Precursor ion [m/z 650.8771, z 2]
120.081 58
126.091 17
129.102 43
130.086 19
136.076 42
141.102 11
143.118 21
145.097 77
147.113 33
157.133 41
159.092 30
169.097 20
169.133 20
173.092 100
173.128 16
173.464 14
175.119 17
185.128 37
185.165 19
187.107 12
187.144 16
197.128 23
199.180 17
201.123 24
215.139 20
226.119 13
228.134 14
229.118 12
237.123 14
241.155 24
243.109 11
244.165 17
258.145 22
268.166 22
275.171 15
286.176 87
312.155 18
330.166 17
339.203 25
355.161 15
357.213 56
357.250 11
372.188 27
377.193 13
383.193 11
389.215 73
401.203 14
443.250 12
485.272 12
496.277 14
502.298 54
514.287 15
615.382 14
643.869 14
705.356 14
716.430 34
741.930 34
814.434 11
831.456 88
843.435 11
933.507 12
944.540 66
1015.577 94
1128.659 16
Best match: TALALDTIINQK
Assignment confidence: tentative, 55%
Other candidates: TAIAIDTIINQK - speculative, 20%; TAIAIDTILNQK - speculative, 10%; TAIALDTIINQK - speculative, 10%
The I/L forms fit the peaks equally well.
Measured neutral mass: 1299.740 Da
Fragment ions (top candidate):
- b2, 173.092
- y9, 1015.577
- y7, 831.456
- b3, 286.176
- a2, 145.097
- y3, 389.215
- y8, 944.540
- b4, 357.213
- y4, 502.298
- y1-18, 129.102
- int(AL-28), 157.133
- int(AL), 185.128
- y6, 716.430
- y1, 147.113
- y3-17, 372.188
- b4-18, 339.203
- int(LD-28), 201.123
- int(TI-18), 197.128
- b3-18, 268.166
- y2-17, 258.145
- int(TI), 215.139
- y1-17, 130.086
- int(LDT-18), 312.155
- int(LDT), 330.166
- y10, 1128.659
- int(TI-28), 187.144
- y2, 275.171
- int(ALDT), 401.203
- int(IN), 228.134
- y5, 615.382
- int(LDTI), 443.250
- int(LD), 229.118
- y4-17, 485.272
- int(NQ), 243.109
- y7-17, 814.434

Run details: Digestion was done with trypsin. Precursors were fragmented using HCD; instrument: Orbitrap Fusion.